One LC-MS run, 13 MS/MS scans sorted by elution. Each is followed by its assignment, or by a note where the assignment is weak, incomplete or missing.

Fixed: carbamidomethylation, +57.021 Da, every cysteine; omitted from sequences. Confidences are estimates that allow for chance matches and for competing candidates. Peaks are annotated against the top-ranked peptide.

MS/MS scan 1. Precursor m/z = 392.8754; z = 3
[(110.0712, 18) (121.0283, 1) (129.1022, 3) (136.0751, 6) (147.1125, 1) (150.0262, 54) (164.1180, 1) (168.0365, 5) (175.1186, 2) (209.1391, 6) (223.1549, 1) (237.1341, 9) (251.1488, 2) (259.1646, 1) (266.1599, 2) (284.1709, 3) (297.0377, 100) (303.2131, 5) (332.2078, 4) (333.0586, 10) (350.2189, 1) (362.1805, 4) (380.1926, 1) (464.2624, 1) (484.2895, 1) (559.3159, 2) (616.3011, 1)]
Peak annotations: {"110.0712": "immonium H", "129.1022": "y1-H2O", "147.1125": "y1", "209.1391": "a2", "237.1341": "b2", "266.1599": "y2-H2O", "284.1709": "y2", "332.2078": "b3-H2O", "350.2189": "b3", "464.2624": "b4", "484.2895": "y4"}
Peptide: HVLNDNTVHK, 99%
Calculated monoisotopic mass: 1175.6047 Da; Cleavages seen: 6 of 9; Residues whose order the peaks leave open: H1-V2, D5-N6, T7-V8

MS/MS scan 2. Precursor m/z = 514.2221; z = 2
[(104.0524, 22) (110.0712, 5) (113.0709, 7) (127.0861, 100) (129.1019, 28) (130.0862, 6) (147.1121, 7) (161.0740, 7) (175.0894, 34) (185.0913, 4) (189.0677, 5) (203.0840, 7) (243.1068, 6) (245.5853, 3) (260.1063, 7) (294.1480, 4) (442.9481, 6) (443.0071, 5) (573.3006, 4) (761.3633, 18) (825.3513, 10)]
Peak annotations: {"104.0524": "immonium M", "129.1019": "y1-H2O", "130.0862": "y1-NH3", "147.1121": "y1", "175.0894": "a2", "203.0840": "b2", "260.1063": "b3", "294.1480": "y2", "573.3006": "y5-CH4SO", "761.3633": "y7-CH4SO", "825.3513": "y7"}
Peptide: AMGMNQTM(ox)K, 70% / AMGM(ox)NQTMK, 25%
Localization is not certain.

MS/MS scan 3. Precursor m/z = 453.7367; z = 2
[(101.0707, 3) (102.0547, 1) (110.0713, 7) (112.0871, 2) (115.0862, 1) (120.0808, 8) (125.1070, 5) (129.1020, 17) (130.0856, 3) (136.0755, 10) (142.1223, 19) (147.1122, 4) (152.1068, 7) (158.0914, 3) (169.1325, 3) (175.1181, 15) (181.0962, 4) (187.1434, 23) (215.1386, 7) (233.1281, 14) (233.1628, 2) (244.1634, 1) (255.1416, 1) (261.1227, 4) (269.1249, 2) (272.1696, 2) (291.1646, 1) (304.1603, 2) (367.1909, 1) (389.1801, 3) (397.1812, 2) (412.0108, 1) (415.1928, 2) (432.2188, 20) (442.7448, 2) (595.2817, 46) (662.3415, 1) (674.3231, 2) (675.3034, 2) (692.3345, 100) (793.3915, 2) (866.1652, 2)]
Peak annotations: {"101.0707": "immonium Q", "102.0547": "immonium E", "112.0871": "immonium R-NH3", "136.0755": "immonium Y", "158.0914": "y1-NH3", "175.1181": "y1", "187.1434": "a2", "215.1386": "b2", "233.1281": "internal-PY-CO", "261.1227": "internal-PY", "304.1603": "y2", "389.1801": "internal-PYQ", "415.1928": "y3-NH3", "432.2188": "y3", "595.2817": "y4", "674.3231": "y5-H2O", "675.3034": "y5-NH3", "692.3345": "y5"}
Peptide: LTPYQER, 99%
Calculated monoisotopic mass: 905.4607 Da; Cleavages seen: 5 of 6; Residues whose order the peaks leave open: L1-T2

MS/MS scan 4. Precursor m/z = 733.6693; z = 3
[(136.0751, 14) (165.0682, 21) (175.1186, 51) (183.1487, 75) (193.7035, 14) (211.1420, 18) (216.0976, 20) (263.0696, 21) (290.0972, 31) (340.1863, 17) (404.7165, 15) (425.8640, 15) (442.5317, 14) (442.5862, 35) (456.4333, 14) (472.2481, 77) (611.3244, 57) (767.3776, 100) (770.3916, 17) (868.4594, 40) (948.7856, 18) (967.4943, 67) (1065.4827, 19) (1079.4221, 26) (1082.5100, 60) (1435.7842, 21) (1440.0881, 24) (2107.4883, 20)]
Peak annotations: {"175.1186": "y1", "183.1487": "internal-PI-CO", "211.1420": "internal-PI", "263.0696": "internal-DM(ox)", "290.0972": "b3", "340.1863": "internal-PIE", "472.2481": "y4", "767.3776": "y7", "967.4943": "y9", "1065.4827": "y10-NH3", "1082.5100": "y10"}
Peptide: SSDM(ox)QPIENVDTVGTHPAER, 90%
Calculated monoisotopic mass: 2197.9910 Da; Cleavages seen: 6 of 19; Residues whose order the peaks leave open: S1-D3, M4-V10, T12-V13, G14-H16, P17-E19

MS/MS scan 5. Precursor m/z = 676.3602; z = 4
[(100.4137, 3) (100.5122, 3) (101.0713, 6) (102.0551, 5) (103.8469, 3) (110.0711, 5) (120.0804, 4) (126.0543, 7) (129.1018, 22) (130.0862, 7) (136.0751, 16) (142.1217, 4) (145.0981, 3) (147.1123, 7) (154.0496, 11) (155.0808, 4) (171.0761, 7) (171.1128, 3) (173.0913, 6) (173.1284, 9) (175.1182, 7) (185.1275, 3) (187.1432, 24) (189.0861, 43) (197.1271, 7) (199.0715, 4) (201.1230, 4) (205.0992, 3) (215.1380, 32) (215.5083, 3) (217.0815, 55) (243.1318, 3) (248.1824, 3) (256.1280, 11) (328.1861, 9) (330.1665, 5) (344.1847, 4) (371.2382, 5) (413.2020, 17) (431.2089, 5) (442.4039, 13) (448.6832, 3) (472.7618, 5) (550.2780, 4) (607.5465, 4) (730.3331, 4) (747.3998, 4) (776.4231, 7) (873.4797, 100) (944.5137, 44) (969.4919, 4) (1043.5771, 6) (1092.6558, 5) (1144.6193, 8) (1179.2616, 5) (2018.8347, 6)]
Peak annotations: {"101.0713": "immonium Q", "102.0551": "immonium E", "129.1018": "y1-H2O", "130.0862": "y1-NH3", "145.0981": "internal-TA-CO", "147.1123": "y1", "155.0808": "internal-TA-H2O", "171.1128": "internal-VA", "173.0913": "internal-TA", "173.1284": "internal-TV-CO", "187.1432": "internal-LT-CO", "189.0861": "a2", "197.1271": "internal-LT-H2O", "199.0715": "b2-H2O", "201.1230": "internal-TV", "215.1380": "internal-LT", "217.0815": "b2", "243.1318": "internal-EL", "330.1665": "b3", "371.2382": "y3-H2O", "413.2020": "b4-H2O", "431.2089": "b4", "472.7618": "y9++", "776.4231": "y7", "873.4797": "y8", "944.5137": "y9", "1043.5771": "y10", "1144.6193": "y11"}
Peptide: SELTLEAGKSEQLTATVAPTNATNKK, 90%
Calculated monoisotopic mass: 2701.4134 Da; Cleavages seen: 9 of 25; Residues whose order the peaks leave open: S1-E2, L5-A15, T20-K25

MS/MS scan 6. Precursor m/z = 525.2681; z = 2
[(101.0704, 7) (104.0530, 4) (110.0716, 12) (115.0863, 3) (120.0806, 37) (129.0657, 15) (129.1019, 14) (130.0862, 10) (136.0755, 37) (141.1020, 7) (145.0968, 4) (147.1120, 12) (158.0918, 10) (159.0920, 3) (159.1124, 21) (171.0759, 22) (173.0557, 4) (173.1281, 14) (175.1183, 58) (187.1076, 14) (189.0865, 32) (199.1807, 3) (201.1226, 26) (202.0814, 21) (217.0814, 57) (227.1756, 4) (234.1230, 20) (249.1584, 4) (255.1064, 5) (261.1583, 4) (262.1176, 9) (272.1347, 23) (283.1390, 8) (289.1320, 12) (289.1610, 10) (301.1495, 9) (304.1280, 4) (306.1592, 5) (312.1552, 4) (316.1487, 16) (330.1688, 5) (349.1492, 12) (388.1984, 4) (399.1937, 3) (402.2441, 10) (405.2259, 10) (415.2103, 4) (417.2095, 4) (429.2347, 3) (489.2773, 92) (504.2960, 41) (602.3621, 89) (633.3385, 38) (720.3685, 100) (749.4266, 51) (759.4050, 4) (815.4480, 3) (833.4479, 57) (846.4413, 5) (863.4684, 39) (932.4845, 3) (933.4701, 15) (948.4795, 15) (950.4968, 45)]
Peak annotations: {"104.0530": "immonium M", "158.0918": "y1-NH3", "175.1183": "y1", "189.0865": "a2", "217.0814": "b2", "289.1320": "y2-NH3", "306.1592": "y2", "312.1552": "b3-H2O", "316.1487": "internal-DLS", "330.1688": "b3", "388.1984": "y3-NH3", "405.2259": "y3", "429.2347": "internal-LSEV", "504.2960": "y4", "633.3385": "y5", "720.3685": "y6", "815.4480": "y7-H2O", "833.4479": "y7", "948.4795": "y8"}
Peptide: TDLSEVVMR, 99%
Calculated monoisotopic mass: 1048.5223 Da; Cleavages seen: 8 of 8; Residues whose order the peaks leave open: none
Apparently also in the isolation window: VSNFLSINR (2+), giving b2 187.1076, y2 289.1610, b3 301.1495, y3 402.2441, y4 489.2773, y5 602.3621, y6 749.4266, y7 863.4684, y8 950.4968

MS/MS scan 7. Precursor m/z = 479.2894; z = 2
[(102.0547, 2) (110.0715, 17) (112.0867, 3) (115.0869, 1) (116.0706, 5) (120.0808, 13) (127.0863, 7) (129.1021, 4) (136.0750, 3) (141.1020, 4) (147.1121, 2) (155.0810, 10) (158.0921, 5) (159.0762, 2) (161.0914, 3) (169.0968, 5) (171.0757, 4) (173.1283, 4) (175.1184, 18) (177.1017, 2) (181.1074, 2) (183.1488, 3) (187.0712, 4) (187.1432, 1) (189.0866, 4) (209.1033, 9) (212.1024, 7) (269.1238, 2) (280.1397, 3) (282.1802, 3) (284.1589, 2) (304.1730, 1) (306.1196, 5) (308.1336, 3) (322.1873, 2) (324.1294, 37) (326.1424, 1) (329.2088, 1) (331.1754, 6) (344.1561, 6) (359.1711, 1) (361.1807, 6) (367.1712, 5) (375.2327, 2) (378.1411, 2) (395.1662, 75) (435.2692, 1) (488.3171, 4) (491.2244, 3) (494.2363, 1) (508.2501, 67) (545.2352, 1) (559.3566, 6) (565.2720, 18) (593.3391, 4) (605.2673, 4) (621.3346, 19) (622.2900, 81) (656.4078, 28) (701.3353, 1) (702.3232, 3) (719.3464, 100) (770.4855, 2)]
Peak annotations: {"112.0867": "immonium R-NH3", "158.0921": "y1-NH3", "161.0914": "a2", "171.0757": "b2-H2O", "175.1184": "y1", "189.0866": "b2", "284.1589": "b3-H2O", "375.2327": "y3", "488.3171": "y4", "559.3566": "y5", "656.4078": "y6"}
Peptide: STLPAILSR, 90%
Calculated monoisotopic mass: 956.5655 Da; Cleavages seen: 6 of 8; Residues whose order the peaks leave open: S1-T2, L7-S8
Apparently also in the isolation window: DAHAIIVPGGFGER (3+), giving b2 187.0712, b3 324.1294, y3 361.1807, b4 395.1662, b5 508.2501, y5 565.2720, b6 621.3346, y6 622.2900, y7 719.3464

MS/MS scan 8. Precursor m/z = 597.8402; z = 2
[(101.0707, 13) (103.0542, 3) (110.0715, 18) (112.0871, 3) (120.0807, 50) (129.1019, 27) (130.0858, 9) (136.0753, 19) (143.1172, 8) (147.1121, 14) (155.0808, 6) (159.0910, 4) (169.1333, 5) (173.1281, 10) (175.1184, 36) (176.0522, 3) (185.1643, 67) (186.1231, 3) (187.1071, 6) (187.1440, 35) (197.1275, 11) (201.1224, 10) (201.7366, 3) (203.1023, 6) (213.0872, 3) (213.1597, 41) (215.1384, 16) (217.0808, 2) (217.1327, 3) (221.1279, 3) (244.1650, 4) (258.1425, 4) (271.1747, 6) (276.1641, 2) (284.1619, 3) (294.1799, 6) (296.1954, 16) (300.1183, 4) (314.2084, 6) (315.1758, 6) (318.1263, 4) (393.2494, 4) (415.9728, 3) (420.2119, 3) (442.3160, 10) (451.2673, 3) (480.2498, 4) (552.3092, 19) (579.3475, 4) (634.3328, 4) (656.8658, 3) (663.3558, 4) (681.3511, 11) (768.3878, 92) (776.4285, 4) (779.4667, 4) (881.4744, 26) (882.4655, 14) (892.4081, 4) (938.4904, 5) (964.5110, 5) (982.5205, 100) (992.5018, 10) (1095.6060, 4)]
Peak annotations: {"112.0871": "immonium R-NH3", "136.0753": "immonium Y", "173.1281": "internal-LS-CO", "175.1184": "y1", "185.1643": "a2", "187.1440": "internal-LT-CO", "197.1275": "internal-LT-H2O", "201.1224": "internal-LS", "213.1597": "b2", "215.1384": "internal-LT", "217.0808": "internal-SE", "271.1747": "y2-NH3", "296.1954": "b3-H2O", "314.2084": "b3", "451.2673": "y3", "552.3092": "y4", "681.3511": "y5", "768.3878": "y6", "881.4744": "y7", "964.5110": "y8-H2O", "982.5205": "y8", "1095.6060": "y9"}
Peptide: VLTLSETYLR, 99%
Calculated monoisotopic mass: 1193.6656 Da; Cleavages seen: 8 of 9; Residues whose order the peaks leave open: Y8-L9

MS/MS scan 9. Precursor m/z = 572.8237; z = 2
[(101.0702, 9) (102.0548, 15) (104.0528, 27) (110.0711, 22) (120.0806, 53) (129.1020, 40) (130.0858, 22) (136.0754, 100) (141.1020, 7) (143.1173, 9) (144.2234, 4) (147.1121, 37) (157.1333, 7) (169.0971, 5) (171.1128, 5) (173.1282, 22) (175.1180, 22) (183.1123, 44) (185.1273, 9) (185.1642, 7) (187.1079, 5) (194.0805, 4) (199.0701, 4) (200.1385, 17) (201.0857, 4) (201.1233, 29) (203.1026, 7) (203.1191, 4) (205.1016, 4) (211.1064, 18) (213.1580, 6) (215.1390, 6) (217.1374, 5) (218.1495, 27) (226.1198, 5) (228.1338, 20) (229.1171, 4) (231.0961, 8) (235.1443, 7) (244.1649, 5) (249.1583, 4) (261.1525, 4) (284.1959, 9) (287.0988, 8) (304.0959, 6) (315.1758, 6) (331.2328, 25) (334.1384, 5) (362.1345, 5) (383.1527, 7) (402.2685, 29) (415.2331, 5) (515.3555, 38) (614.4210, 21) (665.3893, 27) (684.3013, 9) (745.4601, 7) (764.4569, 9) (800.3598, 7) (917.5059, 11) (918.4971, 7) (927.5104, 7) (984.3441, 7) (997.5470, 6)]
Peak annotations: {"104.0528": "immonium M", "129.1020": "y1-H2O", "130.0858": "y1-NH3", "147.1121": "y1", "200.1385": "a2", "201.1233": "y2-NH3", "211.1064": "b2-NH3", "218.1495": "y2", "228.1338": "b2", "284.1959": "internal-VLA", "287.0988": "internal-NGD", "304.0959": "internal-GDM", "331.2328": "y3", "383.1527": "b4-NH3", "402.2685": "y4", "415.2331": "internal-MVLA", "515.3555": "y5", "614.4210": "y6", "745.4601": "y7", "917.5059": "y9"}
Peptide: LNGDMVLALAK, 99%
Calculated monoisotopic mass: 1143.6322 Da; Cleavages seen: 8 of 10; Residues whose order the peaks leave open: L1-N2, G3-D4

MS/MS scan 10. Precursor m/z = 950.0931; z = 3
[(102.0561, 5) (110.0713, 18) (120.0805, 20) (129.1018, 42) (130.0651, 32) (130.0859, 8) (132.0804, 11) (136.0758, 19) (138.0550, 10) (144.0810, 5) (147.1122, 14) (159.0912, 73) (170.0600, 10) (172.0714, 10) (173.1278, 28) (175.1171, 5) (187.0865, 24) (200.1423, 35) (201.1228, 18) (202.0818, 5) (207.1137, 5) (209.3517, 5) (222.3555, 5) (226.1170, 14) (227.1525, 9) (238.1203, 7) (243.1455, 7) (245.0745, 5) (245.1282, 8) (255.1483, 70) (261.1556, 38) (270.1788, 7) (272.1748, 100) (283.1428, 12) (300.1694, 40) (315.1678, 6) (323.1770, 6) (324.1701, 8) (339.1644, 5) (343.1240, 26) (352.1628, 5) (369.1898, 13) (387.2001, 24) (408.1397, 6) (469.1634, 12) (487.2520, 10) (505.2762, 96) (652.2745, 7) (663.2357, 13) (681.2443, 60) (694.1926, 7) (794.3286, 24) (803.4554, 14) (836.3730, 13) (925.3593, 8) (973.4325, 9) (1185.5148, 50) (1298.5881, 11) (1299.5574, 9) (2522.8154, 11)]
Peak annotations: {"102.0561": "immonium E", "110.0713": "immonium H", "120.0805": "immonium F", "129.1018": "y1-H2O", "130.0859": "y1-NH3", "136.0758": "immonium Y", "147.1122": "y1", "159.0912": "immonium W", "172.0714": "internal-NG", "173.1278": "internal-LS-CO", "201.1228": "internal-LS", "202.0818": "internal-NS", "243.1455": "y2-H2O", "245.0745": "internal-DE", "245.1282": "internal-PF", "261.1556": "y2", "270.1788": "internal-GVL", "272.1748": "a2", "300.1694": "b2", "315.1678": "internal-SLN", "369.1898": "b3-H2O", "387.2001": "b3", "408.1397": "internal-DEY", "469.1634": "internal-DHSE", "505.2762": "y4", "681.2443": "internal-PDHSED", "836.3730": "y7", "973.4325": "y8", "1185.5148": "y10", "1298.5881": "y11"}
Peptide: WLSLNGDEYDNSGVLPDHSEDPFNK, 90%
Calculated monoisotopic mass: 2847.2624 Da; Cleavages seen: 9 of 24; Residues whose order the peaks leave open: W1-L2, L4-V14, P16-D17, S19-D21, P22-F23

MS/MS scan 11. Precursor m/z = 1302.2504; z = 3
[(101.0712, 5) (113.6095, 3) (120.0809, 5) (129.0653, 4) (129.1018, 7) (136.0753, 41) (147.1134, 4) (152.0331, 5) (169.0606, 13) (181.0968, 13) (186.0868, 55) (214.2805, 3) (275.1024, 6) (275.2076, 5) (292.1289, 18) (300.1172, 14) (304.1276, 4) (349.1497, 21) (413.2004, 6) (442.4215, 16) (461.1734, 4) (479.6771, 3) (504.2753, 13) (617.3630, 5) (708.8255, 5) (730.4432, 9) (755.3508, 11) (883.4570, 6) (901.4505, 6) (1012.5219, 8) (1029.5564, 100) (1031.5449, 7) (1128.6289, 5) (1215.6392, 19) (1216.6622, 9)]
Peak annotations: {"101.0712": "immonium Q", "120.0809": "immonium F", "129.1018": "y1-H2O", "136.0753": "immonium Y", "147.1134": "y1", "169.0606": "b2-NH3", "186.0868": "b2", "275.2076": "y2", "292.1289": "internal-QY", "300.1172": "internal-PSD", "349.1497": "b3", "413.2004": "internal-PSDI", "504.2753": "y4", "617.3630": "y5", "730.4432": "y6", "1012.5219": "y9-NH3", "1029.5564": "y9", "1128.6289": "y10", "1215.6392": "y11"}
Peptide: GQYQYEDGENYLFMDTESYDQISVPSDIINDKK, 90%
Calculated monoisotopic mass: 3903.7309 Da; Cleavages seen: 10 of 32; Residues whose order the peaks leave open: G1-Q2, Q4-I22, P25-D27, N30-D31

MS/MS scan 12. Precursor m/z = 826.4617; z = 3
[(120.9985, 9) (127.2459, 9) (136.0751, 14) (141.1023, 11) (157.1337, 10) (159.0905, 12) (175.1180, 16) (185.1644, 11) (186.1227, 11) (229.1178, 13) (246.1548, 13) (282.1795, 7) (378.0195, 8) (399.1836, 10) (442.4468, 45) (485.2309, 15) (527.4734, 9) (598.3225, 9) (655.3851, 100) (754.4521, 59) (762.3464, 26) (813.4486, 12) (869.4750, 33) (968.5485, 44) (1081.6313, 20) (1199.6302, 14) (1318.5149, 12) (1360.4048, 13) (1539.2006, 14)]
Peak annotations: {"175.1180": "y1", "229.1178": "b2", "282.1795": "internal-PAI", "485.2309": "b5", "598.3225": "b6", "655.3851": "y6", "754.4521": "y7", "869.4750": "y8", "968.5485": "y9", "1081.6313": "y10"}
Peptide: LDANAISSLQANVVLVDVPAIAQR, 90%
Calculated monoisotopic mass: 2476.3649 Da; Cleavages seen: 9 of 23; Residues whose order the peaks leave open: L1-D2, A3-A5, S7-V14, P19-Q23

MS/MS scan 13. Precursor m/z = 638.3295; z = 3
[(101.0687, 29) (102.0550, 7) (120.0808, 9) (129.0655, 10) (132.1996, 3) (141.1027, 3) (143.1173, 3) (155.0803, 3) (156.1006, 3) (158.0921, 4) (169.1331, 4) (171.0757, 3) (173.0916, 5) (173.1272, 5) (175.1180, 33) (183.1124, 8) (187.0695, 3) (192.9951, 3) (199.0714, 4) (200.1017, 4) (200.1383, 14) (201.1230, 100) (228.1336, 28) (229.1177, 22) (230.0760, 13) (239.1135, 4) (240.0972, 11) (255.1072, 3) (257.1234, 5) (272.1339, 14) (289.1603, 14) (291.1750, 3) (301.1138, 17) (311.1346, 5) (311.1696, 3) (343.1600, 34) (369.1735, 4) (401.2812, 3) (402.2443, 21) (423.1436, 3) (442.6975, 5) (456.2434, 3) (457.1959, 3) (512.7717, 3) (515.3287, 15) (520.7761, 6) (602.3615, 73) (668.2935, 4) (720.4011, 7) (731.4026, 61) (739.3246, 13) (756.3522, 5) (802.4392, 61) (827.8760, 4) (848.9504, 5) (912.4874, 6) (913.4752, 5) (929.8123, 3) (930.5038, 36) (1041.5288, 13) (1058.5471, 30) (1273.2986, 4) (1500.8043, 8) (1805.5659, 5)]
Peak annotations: {"102.0550": "immonium E", "158.0921": "y1-NH3", "175.1180": "y1", "187.0695": "internal-DA", "200.1017": "internal-QA", "200.1383": "internal-LN-CO", "201.1230": "a2", "228.1336": "internal-LN", "229.1177": "b2", "230.0760": "internal-ND", "257.1234": "internal-QQ", "272.1339": "y2-NH3", "289.1603": "y2", "301.1138": "internal-NDA", "343.1600": "b3", "402.2443": "y3", "456.2434": "b4", "515.3287": "y4", "520.7761": "y9-H2O++", "602.3615": "y5", "731.4026": "y6", "739.3246": "b7-NH3", "756.3522": "b7", "802.4392": "y7", "912.4874": "y8-H2O", "913.4752": "y8-NH3", "930.5038": "y8", "1041.5288": "y9-NH3", "1058.5471": "y9"}
Peptide: DLNLNDAVQQAESLINR, 99%
Calculated monoisotopic mass: 1911.9650 Da; Cleavages seen: 13 of 16; Residues whose order the peaks leave open: D1-L2, N5-A7

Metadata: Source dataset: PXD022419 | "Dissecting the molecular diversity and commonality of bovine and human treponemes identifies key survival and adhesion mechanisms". The sample: material: cell pellet. Cleavage enzyme: trypsin. The peptides were measured on Q Exactive.